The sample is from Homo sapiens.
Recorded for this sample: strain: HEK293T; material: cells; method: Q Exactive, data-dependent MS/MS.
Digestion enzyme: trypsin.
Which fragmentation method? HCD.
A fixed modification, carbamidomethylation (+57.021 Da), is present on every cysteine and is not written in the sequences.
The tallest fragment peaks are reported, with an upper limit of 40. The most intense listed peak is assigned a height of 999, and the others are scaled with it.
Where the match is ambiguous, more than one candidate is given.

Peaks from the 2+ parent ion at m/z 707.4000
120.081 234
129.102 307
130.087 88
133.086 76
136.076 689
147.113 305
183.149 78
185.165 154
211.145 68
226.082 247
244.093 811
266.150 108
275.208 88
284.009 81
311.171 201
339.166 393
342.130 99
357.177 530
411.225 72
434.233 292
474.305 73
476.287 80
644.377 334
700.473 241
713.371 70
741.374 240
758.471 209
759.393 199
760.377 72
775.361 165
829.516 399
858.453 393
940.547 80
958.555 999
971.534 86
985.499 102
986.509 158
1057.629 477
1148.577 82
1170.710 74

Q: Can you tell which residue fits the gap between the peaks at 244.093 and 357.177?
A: The residue matching the gap of 113.084 is leucine or isoleucine (L/I), residue mass 113.084.

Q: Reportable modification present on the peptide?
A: No, there is none to report.

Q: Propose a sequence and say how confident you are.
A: ENLVEALQELKK
Conf.: near certain
Runners-up: nothing close

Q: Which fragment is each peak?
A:
- y(1)-H2O, 129.102
- y(1)-NH3, 130.087
- y(1), 147.113
- b(2)-H2O, 226.082
- b(2), 244.093
- y(2), 275.208
- b(3)-H2O, 339.166
- b(3), 357.177
- y(6), 758.471
- y(7), 829.516
- y(8)-H2O, 940.547
- y(8), 958.555
- y(9), 1057.629
- y(10), 1170.710

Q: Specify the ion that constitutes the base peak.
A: For m/z 958.555, the assignment is y(8): the last 8 residues (EALQELKK), charge 1+.